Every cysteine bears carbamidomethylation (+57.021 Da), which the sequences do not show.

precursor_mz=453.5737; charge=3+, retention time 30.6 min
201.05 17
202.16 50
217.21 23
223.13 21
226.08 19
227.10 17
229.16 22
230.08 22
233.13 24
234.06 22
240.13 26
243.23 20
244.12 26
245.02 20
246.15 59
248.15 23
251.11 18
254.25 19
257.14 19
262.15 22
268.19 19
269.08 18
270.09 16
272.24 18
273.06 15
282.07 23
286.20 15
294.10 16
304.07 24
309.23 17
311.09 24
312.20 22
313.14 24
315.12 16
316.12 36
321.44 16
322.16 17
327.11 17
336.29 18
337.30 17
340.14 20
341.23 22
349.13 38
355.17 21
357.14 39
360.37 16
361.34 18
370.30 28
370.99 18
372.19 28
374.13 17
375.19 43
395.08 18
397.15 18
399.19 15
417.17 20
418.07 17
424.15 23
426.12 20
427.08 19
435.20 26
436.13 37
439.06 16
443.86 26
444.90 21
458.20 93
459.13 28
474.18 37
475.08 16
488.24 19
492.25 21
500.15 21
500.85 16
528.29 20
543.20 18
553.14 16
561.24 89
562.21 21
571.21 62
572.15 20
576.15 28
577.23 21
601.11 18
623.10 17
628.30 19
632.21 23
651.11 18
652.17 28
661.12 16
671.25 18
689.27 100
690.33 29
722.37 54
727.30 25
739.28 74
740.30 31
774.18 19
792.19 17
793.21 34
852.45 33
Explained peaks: y2 +TK at 248.15, y4 +PI at 458.20, y7 +SGH at 739.28, y7(2+) at 370.30, y8 +L at 852.45, b3 +SAS at 246.15, y9(2+) or b10(2+) at 500.15, y4+i at 459.13, y7+i at 740.30
Putative IDs:
#1 SASNFLSGHPITK, confident, 99%
Elemental formula: C60H95N17O19
Calculated monoisotopic mass: 1357.6990 Da
Explained intensity: 15%
Organism: Bacillus subtilis

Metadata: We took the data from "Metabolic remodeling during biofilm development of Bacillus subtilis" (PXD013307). The specimen is from Bacillus subtilis subsp. subtilis NCIB 3610 = ATCC 6051 = DSM 10. Conditions of this sample: strain: NCIB 3610; material: pellicle biofilm cells; time: 32 h. Proteolysis was carried out with trypsin. Fragmented by HCD. Expect fragment mass errors of up to 0.5 m/z.